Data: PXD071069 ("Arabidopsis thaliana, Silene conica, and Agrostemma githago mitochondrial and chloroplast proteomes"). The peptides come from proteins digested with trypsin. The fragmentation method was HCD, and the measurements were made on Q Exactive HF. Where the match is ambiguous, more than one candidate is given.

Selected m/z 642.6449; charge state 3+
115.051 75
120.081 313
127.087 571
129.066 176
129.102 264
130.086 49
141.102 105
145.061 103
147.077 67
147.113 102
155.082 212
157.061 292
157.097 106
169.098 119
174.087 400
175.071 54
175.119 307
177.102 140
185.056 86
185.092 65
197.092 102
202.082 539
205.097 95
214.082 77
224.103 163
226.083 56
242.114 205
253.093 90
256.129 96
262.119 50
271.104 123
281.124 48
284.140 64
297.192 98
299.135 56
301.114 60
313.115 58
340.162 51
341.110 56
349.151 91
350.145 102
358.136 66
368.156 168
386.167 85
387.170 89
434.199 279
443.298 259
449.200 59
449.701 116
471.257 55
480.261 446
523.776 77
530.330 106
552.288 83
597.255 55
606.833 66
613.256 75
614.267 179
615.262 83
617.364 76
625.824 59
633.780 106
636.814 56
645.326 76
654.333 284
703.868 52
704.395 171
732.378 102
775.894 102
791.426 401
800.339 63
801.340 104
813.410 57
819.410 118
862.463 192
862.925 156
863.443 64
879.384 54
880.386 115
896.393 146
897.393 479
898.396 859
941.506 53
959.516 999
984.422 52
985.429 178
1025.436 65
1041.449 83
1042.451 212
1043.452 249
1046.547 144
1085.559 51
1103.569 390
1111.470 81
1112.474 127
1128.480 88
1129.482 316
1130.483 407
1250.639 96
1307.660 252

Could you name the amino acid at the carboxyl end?
K = lysine.

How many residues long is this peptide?
It has 21 residues.

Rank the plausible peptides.
NSSSSGVGFGSPASSSSPAKK
Assignment confidence: near certain

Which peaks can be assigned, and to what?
{"120.081": "F immonium", "129.102": "y1-H2O+", "130.086": "y1-NH3+", "141.102": "int. PA-CO", "145.061": "int. SG", "147.077": "int. SS-CO", "147.113": "y1+", "157.061": "int. SS-H2O", "157.097": "int. GV", "169.098": "int. PA", "174.087": "a2+", "175.071": "int. SS", "177.102": "int. GF-CO", "185.056": "b2-NH3+", "185.092": "int. SP", "202.082": "b2+", "205.097": "int. GF", "224.103": "int. GSP-H2O", "242.114": "int. GSP", "256.129": "int. SPA", "262.119": "int. GFG", "271.104": "b3-H2O+", "297.192": "int. PAK", "349.151": "int. GFGS", "358.136": "b4-H2O+", "443.298": "y4+", "471.257": "y10-H2O++", "480.261": "y10++", "523.776": "y11++", "530.330": "y5+", "552.288": "y12++", "617.364": "y6+", "625.824": "y13++", "645.326": "y14-H2O++", "654.333": "y14++", "703.868": "y15++", "704.395": "y7+", "732.378": "y16++", "775.894": "y17++", "791.426": "y8+", "819.410": "y18++", "862.463": "y9+", "862.925": "y19++", "880.386": "b10+", "941.506": "y10-H2O+", "959.516": "y10+", "1046.547": "y11+", "1085.559": "y12-H2O+", "1103.569": "y12+", "1250.639": "y13+", "1307.660": "y14+"}

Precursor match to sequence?
The calculated value is m/z 642.6448, and the resulting error is +0.1 ppm.

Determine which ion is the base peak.
Ion y10+ is the peak at m/z 959.516: the last 10 residues (PASSSSPAKK), charge 1+.